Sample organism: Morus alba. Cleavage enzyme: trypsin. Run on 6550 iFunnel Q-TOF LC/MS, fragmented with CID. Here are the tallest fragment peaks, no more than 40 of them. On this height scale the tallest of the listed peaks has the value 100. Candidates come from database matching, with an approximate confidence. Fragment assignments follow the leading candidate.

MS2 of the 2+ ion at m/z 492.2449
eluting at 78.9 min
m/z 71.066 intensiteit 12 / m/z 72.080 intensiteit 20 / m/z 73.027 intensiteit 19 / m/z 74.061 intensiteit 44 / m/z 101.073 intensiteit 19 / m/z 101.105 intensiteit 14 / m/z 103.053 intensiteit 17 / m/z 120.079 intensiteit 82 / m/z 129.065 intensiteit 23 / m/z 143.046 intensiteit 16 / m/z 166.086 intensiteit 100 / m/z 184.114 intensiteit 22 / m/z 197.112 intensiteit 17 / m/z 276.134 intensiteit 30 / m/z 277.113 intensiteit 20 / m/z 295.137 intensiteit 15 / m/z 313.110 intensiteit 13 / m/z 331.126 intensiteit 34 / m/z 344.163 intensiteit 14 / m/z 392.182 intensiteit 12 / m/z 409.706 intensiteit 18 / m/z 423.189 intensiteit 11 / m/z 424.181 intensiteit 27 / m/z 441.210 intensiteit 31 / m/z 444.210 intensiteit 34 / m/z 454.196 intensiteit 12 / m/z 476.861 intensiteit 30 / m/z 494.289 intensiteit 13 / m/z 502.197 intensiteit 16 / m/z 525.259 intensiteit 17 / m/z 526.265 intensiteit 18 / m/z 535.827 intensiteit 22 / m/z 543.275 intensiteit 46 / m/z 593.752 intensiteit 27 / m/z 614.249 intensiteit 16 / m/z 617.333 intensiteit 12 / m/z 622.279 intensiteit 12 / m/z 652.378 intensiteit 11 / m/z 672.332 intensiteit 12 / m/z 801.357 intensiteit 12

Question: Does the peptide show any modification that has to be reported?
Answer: None.

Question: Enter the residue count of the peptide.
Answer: Residue count: 8.

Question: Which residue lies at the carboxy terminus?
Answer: Phenylalanine, F.

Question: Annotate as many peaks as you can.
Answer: 72.080 -> imm. V; 120.079 -> imm. F; 166.086 -> y1; 276.134 -> y2-H2O; 277.113 -> y2-NH3; 313.110 -> b3-H2O; 331.126 -> b3; 424.181 -> y3-NH3; 441.210 -> y3; 444.210 -> b4; 525.259 -> b5-H2O; 543.275 -> b5; 672.332 -> b6-H2O

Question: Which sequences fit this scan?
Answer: DNTLVFQF
Match confidence: 95%
Not ruled out: -

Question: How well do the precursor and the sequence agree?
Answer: Calculated m/z 492.2453 implies an error of -0.8 ppm.